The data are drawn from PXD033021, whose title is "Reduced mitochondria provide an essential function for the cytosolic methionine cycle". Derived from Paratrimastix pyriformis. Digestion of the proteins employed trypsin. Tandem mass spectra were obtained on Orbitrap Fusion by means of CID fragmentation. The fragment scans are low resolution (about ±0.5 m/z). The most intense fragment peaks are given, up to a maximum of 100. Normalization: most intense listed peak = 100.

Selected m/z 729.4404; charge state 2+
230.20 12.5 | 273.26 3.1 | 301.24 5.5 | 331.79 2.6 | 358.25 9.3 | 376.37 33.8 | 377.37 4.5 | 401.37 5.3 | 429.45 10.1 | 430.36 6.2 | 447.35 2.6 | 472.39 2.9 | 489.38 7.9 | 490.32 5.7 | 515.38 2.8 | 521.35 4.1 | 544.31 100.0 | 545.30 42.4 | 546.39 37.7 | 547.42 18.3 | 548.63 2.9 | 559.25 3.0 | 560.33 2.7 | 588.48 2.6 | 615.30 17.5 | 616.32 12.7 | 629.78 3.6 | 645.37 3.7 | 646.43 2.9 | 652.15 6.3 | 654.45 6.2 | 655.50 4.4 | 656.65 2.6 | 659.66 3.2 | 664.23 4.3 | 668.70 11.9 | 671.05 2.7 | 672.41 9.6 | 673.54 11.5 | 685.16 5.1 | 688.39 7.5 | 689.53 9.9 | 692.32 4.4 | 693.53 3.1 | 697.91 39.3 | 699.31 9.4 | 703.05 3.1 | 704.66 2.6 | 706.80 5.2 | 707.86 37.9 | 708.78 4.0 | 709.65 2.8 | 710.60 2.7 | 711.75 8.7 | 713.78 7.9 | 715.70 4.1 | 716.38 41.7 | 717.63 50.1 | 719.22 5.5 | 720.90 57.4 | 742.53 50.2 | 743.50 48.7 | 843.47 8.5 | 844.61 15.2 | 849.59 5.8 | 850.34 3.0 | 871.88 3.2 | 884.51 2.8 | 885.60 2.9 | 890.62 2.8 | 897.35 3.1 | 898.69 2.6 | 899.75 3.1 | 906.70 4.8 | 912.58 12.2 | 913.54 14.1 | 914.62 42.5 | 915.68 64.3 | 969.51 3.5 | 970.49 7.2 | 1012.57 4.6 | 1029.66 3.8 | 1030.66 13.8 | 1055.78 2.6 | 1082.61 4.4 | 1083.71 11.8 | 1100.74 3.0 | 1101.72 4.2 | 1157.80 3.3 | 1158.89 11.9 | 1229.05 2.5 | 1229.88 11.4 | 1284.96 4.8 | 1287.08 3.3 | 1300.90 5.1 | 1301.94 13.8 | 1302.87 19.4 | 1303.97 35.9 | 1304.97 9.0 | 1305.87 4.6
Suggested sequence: [TMT6plex]-AGADATPVGLK[TMT6plex]
P(correct): 0.99
Modified residues: a TMT 6/10/11-plex tag on the N-terminus and a TMT 6/10/11-plex tag on K11
Molecular formula: C59[13C]8H114N14[15N]2O19
Precursor mass error: +0.5 ppm
Share of listed intensity explained: 41%
Backbone bonds with an ion: 9 of 10
Peak annotations:
m/z 544.31: b4+
m/z 720.90: p-H2O++
m/z 742.53: y5+
m/z 914.62: y7+
m/z 545.30: b4+ iso1
m/z 716.38: b6+
m/z 376.37: y1+
m/z 615.30: b5+
m/z 912.58: b8+
m/z 1083.71: y9-NH3+
m/z 429.45: b3+
m/z 358.25: b2+
m/z 843.47: y6+
m/z 489.38: y2+
m/z 688.39: a6+
m/z 301.24: b1+
m/z 401.37: a3+
m/z 1012.57: y8-NH3+
m/z 377.37: y1+ iso1
m/z 1082.61: b10+
m/z 1029.66: y8+
m/z 969.51: b9+
m/z 273.26: a1+
m/z 1100.74: y9+
m/z 472.39: y2-NH3+
m/z 515.38: y8++
m/z 884.51: a8+